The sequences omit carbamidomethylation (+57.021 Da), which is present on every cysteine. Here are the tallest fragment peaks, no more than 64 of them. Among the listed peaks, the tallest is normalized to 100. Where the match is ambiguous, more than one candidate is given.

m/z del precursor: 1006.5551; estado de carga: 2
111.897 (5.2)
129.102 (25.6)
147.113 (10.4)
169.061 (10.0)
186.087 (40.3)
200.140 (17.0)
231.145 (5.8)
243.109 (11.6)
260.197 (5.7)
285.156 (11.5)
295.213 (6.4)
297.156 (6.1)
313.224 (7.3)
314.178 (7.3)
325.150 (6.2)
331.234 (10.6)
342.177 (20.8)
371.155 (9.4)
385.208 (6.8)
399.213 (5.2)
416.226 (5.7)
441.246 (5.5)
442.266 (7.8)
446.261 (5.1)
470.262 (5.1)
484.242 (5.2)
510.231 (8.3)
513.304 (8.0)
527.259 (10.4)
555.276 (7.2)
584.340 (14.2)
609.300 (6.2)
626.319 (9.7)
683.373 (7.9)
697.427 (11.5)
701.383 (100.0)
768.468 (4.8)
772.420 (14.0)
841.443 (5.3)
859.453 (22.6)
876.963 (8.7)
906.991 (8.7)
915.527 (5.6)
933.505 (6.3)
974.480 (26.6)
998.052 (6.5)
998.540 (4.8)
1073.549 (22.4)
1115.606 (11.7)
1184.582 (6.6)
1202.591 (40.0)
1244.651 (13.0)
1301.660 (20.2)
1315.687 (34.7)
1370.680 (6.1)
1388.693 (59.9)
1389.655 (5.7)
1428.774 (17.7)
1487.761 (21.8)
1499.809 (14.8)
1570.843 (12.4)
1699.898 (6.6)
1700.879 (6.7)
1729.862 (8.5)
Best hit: AKLEAAIAEAEERGELALK [99%]
Share of listed intensity explained: 33%
Cleavages seen: 12 of 18
Taxon: Homo sapiens
Precursor neutral mass: 2011.096 Da
Residues the ladder does not order: A1-K2, A10-E11, E12-L16
Assignments:
147.113: y1
260.197: y2
331.234: y3
915.527: y8
1115.606: y10
1244.651: y11
1315.687: y12
1428.774: y13
1499.809: y14
1570.843: y15
1699.898: y16
906.991: y17(2+)
200.140: b2
313.224: b3
442.266: b4
513.304: b5
584.340: b6
697.427: b7
768.468: b8
841.443: b16(2+)
876.963: b17(2+)
933.505: b18(2+)
129.102: y1-H2O
295.213: b3-H2O
998.052: parent-NH3(2+)
385.208: int. LEAA

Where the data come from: Origin (species): Homo sapiens. Recorded for this sample: material: integrin adhesion complexes from keratinocytes; time: 72 h culture; extract: DTBP-crosslinked integrin adhesion complex isolation, in-gel trypsin digestion. Enzyme: trypsin. The measurements were made on Q Exactive HF.